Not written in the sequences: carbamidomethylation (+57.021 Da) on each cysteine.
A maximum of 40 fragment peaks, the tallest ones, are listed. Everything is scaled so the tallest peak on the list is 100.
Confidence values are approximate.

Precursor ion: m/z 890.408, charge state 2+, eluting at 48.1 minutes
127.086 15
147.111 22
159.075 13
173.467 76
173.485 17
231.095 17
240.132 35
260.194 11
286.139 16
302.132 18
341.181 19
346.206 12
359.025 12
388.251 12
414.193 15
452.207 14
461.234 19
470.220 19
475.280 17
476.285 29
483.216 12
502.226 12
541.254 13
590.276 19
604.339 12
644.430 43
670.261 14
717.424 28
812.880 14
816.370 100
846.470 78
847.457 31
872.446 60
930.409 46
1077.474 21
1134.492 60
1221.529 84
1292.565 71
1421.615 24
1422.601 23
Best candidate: GTVTEASGFNPEEDAQK
Confidence: confident, 99%
Modifications: none
Formula: C74H114N20O31
Calculated mass: 1778.7959 Da
Matched intensity: 53%
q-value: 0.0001
Organism: Labeo rohita
Neutral mass: 1778.801 Da
Peak annotations: y(1) = 147.111, b(2) = 159.075, int TE = 231.095, b(3)-H2O = 240.132, int TEA = 302.132, b(4)-H2O = 341.181, y(3) = 346.206, y(4) = 461.234, b(5)-H2O = 470.220, b(6)-H2O = 541.254, y(5) = 590.276, int PEEDAQ = 670.261, y(7) = 816.370, y(8) = 930.409, y(9) = 1077.474, y(10) = 1134.492, y(11) = 1221.529, y(12) = 1292.565, y(13) = 1421.615

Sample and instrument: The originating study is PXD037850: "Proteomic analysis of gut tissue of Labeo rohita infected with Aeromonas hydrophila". Taxonomy: Labeo rohita. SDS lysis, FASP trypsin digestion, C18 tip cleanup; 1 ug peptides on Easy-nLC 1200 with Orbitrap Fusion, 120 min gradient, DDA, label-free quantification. Sample conditions: material: intestine tissue; treatment: vehicle (PBS injection); time: 48 hours post infection. Peptides were generated by digestion with trypsin. Acquisition: HCD on Orbitrap Fusion.